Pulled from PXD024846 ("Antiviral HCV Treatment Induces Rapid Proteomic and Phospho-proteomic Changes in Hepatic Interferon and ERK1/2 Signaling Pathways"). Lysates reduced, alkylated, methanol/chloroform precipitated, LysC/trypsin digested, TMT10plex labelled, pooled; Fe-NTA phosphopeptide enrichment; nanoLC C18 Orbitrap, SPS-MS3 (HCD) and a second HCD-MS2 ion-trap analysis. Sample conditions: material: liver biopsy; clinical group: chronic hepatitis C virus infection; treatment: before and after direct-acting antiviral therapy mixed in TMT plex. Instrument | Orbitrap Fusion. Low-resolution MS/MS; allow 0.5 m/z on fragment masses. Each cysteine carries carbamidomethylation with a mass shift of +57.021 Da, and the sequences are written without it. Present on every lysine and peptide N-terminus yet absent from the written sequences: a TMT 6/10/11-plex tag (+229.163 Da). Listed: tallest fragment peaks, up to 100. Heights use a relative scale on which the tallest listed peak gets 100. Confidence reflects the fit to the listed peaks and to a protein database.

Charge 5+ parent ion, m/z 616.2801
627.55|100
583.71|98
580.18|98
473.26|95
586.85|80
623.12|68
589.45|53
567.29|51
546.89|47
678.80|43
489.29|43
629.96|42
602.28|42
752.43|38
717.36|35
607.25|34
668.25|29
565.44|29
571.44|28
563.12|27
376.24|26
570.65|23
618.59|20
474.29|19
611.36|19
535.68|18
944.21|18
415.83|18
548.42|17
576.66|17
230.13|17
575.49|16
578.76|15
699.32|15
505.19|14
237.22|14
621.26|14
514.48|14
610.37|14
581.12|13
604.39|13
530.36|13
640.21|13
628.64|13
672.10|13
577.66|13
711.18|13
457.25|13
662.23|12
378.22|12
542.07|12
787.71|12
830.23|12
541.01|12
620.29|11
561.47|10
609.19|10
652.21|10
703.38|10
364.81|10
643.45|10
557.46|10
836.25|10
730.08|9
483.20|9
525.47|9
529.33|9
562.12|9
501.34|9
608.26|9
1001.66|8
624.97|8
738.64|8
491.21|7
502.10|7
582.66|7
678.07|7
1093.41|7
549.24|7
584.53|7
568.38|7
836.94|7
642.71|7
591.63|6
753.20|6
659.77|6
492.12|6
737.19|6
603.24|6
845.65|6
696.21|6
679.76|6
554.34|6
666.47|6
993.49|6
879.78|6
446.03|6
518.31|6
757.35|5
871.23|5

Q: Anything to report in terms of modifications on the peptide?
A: Yes, record oxidation on M11, phosphorylation on S13 and oxidation on M17.

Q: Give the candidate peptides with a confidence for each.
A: EGPGEEHFEDM[Oxidation]AS[Phospho]DEDM[Oxidation]KPK [almost certain]

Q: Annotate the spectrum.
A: 376.24 y1+; 473.26 y2+; 489.29 y4++; 546.89 y5++; 699.32 b5+; 483.20 b7++; 621.26 b9++; 678.80 b10++; 752.43 b11++; 871.23 b13++; 993.49 b15++; 879.78 b14-H3PO4++; 474.29 y2+ isotope

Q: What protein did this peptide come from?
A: AT-rich interactive domain-containing protein 3A (ARID3A, Q99856), residues 107 to 126.